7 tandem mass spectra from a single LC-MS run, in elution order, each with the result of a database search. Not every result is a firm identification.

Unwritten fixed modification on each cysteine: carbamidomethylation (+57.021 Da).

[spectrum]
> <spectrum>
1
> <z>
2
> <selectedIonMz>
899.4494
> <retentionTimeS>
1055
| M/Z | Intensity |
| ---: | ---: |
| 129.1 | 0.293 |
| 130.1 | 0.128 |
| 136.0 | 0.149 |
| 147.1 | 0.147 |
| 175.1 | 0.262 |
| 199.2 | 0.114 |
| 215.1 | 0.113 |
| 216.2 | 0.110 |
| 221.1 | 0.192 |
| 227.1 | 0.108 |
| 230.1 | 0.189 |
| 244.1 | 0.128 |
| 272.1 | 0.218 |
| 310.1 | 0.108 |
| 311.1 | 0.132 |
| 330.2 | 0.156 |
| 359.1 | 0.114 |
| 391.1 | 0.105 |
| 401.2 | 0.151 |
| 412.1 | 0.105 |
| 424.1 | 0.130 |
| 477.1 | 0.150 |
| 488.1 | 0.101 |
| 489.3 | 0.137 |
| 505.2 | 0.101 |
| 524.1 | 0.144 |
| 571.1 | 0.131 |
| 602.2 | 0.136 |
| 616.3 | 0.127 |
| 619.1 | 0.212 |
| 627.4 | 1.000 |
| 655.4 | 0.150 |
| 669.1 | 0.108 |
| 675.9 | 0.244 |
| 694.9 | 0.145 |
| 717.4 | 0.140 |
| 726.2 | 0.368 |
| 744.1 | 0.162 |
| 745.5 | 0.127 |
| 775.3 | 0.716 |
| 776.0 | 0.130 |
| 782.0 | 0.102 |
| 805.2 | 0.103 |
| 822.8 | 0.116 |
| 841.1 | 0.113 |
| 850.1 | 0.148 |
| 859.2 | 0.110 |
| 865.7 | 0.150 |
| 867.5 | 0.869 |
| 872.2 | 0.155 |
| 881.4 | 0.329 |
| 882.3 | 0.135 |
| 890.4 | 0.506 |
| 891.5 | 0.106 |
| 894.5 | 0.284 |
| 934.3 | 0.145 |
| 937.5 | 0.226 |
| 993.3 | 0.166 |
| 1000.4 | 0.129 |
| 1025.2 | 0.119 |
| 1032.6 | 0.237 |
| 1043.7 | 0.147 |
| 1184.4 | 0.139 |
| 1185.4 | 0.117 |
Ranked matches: no reliable match

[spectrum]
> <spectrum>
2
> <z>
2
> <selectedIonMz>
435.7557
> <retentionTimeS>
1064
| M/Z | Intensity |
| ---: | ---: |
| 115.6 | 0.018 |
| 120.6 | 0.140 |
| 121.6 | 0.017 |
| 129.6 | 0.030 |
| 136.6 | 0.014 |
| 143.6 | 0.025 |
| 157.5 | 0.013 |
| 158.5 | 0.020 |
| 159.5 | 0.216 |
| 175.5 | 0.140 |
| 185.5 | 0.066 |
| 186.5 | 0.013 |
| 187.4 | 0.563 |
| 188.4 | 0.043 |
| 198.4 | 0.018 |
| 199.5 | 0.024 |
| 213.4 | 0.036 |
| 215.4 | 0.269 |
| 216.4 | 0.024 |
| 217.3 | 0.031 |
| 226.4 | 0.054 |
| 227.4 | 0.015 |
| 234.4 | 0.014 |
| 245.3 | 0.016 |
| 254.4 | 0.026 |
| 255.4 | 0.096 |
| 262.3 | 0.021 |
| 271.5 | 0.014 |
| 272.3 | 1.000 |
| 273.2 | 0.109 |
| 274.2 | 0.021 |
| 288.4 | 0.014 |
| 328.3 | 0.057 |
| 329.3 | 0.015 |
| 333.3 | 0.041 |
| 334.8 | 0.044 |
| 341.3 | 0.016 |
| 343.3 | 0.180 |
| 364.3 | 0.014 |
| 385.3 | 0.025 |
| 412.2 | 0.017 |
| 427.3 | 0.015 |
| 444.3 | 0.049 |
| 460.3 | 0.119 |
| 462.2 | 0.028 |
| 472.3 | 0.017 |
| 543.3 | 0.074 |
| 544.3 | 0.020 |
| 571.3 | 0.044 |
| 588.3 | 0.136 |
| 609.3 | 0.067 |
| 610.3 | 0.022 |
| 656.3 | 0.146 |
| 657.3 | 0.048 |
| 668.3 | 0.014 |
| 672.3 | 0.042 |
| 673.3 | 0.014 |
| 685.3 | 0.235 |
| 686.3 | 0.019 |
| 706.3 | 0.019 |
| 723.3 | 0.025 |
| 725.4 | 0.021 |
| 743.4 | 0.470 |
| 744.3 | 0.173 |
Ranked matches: {"TLLVGDPR": "likely, 80%"}
Peak annotations:
175.5,y1
187.4,a2
215.4,b2
254.4,y2-H2O
255.4,y2-NH3
272.3,y2
328.3,b3
444.3,y4
543.3,y5
544.3,y5 M+1
656.3,y6
657.3,y6 M+1

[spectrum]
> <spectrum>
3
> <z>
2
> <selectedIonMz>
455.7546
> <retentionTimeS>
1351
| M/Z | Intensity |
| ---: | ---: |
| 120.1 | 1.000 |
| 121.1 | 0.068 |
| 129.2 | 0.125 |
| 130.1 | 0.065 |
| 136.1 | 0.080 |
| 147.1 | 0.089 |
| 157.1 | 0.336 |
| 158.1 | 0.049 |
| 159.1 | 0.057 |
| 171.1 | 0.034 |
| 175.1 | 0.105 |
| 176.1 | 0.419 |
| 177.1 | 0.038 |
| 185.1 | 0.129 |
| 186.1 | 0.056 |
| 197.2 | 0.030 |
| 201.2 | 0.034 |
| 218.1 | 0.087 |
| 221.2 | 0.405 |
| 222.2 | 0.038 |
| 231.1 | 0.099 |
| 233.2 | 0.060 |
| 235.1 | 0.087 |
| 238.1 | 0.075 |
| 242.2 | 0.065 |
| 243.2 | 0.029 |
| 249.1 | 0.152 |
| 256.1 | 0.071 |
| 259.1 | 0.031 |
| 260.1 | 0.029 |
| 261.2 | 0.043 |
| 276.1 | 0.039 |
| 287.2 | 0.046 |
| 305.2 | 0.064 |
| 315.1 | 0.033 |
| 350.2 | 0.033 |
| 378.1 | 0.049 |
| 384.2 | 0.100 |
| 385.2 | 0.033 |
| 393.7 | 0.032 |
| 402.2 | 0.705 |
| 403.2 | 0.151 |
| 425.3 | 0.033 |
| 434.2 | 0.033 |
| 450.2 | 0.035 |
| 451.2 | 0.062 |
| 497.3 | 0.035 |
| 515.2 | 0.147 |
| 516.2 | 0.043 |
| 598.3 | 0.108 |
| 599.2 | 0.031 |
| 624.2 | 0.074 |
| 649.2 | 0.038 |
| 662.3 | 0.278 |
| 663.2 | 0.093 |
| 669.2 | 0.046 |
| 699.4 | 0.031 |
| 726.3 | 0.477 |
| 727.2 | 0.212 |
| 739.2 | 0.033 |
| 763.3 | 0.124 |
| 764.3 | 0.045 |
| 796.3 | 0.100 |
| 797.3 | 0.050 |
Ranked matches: {"FTFLPSAK": "near certain, 99%"}
Mods: none
Theoretical neutral mass: 909.4960 Da
Error: -1.5 ppm
Bond coverage: 7 of 7
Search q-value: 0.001
Peak annotations:
129.2,y1-H2O
147.1,y1
201.2,y2-NH3
218.1,y2
221.2,a2
231.1,b2-H2O
249.1,b2
287.2,y3-H2O
305.2,y3
378.1,b3-H2O
384.2,y4-H2O
402.2,y4
403.2,y4 M+1
497.3,y5-H2O
515.2,y5
516.2,y5 M+1
662.3,y6
663.2,y6 M+1
763.3,y7

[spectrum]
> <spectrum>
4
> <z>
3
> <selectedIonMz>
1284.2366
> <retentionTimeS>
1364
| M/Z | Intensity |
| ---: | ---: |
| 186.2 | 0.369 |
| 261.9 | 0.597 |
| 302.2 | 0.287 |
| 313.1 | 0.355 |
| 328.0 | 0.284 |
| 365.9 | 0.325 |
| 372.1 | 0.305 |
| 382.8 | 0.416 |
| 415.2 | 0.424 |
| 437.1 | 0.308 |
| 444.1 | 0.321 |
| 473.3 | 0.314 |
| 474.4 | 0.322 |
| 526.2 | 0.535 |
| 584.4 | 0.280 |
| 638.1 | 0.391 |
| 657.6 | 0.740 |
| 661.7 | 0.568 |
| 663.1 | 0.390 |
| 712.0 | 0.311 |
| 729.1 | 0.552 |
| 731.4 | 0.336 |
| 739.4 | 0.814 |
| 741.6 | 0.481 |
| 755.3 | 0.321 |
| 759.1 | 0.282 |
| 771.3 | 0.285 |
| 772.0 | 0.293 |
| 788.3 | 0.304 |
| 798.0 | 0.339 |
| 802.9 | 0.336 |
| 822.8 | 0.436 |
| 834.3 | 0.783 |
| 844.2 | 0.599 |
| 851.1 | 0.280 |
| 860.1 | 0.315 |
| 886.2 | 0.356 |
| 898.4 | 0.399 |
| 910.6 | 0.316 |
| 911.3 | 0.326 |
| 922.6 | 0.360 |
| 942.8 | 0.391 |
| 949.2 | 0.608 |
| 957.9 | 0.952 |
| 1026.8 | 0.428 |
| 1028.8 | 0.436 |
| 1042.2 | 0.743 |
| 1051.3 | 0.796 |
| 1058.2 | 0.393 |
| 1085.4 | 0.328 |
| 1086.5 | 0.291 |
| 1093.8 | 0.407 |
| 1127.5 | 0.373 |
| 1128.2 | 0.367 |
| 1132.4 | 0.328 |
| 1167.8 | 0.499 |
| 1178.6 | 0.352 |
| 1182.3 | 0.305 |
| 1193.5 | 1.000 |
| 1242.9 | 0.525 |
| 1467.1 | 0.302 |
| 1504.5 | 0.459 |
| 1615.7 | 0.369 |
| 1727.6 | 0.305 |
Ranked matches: unassigned

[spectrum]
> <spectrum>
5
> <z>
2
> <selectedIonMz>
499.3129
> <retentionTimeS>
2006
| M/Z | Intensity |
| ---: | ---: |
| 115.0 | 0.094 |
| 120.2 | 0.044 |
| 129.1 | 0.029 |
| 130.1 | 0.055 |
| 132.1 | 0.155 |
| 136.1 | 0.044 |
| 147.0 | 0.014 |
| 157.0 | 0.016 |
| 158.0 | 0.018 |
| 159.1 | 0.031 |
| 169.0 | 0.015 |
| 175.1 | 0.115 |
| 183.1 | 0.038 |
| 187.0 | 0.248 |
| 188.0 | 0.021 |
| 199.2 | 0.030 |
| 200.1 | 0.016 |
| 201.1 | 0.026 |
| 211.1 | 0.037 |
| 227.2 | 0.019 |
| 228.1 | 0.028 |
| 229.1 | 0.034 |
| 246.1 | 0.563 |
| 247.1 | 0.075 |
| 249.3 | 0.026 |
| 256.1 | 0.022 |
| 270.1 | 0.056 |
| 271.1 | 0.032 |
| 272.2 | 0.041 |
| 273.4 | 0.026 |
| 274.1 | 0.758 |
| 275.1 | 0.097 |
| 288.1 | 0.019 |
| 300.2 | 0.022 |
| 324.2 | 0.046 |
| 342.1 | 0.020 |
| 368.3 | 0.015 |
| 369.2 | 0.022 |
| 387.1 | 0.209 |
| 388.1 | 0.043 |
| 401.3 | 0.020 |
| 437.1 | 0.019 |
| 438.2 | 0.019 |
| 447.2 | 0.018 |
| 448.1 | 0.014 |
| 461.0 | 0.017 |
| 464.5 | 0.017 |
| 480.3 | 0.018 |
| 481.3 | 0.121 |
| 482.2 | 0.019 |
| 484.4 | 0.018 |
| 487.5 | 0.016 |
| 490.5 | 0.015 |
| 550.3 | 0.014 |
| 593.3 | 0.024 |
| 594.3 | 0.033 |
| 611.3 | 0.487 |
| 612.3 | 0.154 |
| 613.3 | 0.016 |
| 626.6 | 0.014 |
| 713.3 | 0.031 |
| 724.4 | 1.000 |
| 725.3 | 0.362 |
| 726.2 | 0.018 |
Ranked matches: {"SWLLPLLR": "very likely, 90%"}
Mods: none
Theoretical neutral mass: 996.6120 Da
Error: -0.8 ppm
Bond coverage: 4 of 7
Peak annotations:
159.1,W immonium
175.1,y1
246.1,a2
256.1,b2-H2O
270.1,y2-H2O
274.1,b2
369.2,b3-H2O
387.1,b3
388.1,b3 M+1
401.3,y3
481.3,y4-NH3
593.3,y5-H2O
594.3,y5-NH3
611.3,y5
612.3,y5 M+1
724.4,y6
725.3,y6 M+1

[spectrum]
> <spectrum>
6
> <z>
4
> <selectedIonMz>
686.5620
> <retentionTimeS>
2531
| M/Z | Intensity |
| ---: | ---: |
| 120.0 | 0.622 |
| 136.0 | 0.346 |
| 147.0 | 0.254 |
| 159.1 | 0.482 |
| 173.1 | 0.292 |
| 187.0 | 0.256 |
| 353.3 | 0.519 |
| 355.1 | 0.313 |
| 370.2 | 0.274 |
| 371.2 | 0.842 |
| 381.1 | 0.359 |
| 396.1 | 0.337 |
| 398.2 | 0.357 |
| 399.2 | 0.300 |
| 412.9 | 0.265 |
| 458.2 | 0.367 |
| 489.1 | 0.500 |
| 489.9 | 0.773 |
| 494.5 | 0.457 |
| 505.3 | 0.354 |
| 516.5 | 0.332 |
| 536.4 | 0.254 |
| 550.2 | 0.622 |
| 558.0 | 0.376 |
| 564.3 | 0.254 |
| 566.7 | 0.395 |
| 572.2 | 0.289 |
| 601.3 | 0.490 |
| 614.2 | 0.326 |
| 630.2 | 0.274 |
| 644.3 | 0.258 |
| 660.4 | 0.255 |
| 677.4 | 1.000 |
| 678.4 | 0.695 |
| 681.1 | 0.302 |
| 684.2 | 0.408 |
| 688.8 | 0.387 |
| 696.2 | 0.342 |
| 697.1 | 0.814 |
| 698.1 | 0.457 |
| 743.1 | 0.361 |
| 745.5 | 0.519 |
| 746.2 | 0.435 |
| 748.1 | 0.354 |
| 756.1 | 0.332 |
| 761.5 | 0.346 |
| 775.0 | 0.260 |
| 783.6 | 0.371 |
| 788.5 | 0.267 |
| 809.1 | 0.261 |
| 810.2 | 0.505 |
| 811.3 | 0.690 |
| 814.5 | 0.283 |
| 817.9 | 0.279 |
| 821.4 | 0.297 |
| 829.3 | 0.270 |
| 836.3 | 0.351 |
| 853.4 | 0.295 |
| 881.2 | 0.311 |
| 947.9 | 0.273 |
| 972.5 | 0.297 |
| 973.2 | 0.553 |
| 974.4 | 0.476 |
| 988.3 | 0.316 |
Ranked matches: no peptide assigned

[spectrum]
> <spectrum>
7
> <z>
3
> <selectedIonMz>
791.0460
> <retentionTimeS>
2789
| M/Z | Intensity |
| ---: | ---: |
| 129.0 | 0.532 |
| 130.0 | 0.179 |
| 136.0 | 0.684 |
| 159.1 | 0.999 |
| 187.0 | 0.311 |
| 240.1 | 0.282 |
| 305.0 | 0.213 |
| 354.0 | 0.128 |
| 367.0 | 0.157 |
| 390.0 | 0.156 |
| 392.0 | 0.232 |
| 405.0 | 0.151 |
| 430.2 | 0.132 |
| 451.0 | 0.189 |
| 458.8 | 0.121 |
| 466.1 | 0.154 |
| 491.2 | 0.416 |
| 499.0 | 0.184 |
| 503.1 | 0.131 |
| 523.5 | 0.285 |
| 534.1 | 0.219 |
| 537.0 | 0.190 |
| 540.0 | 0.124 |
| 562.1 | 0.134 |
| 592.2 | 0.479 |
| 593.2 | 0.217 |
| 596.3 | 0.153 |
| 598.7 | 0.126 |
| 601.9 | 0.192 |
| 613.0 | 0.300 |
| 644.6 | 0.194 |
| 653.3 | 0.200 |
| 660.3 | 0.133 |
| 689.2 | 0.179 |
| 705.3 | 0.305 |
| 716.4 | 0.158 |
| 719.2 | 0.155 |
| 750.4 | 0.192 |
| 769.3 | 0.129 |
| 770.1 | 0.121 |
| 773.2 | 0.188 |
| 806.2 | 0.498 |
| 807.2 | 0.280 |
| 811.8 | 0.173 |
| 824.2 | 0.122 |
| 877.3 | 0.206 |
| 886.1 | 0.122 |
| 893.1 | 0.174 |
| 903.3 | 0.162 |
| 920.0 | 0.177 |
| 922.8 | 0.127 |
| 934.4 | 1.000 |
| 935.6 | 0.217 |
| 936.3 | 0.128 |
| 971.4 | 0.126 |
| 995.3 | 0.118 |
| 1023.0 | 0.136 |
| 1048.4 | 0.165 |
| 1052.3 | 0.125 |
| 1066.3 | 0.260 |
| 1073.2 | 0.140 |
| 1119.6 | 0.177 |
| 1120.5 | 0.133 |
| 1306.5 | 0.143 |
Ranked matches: no confident match

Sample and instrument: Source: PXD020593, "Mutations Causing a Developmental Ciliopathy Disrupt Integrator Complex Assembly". Organisms in this study: Drosophila melanogaster and Homo sapiens. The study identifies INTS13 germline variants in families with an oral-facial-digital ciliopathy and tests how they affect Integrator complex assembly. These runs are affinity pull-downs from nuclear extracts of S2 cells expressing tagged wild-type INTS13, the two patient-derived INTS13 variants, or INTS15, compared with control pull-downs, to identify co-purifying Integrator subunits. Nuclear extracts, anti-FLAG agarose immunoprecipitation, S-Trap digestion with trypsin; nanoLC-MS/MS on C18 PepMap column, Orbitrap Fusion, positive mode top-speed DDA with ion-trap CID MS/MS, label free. Experimental condition: strain: S2. The digesting enzyme was trypsin. Mass spectrometer: Orbitrap Fusion. Fragments were measured at unit resolution, so match them within 0.5 m/z.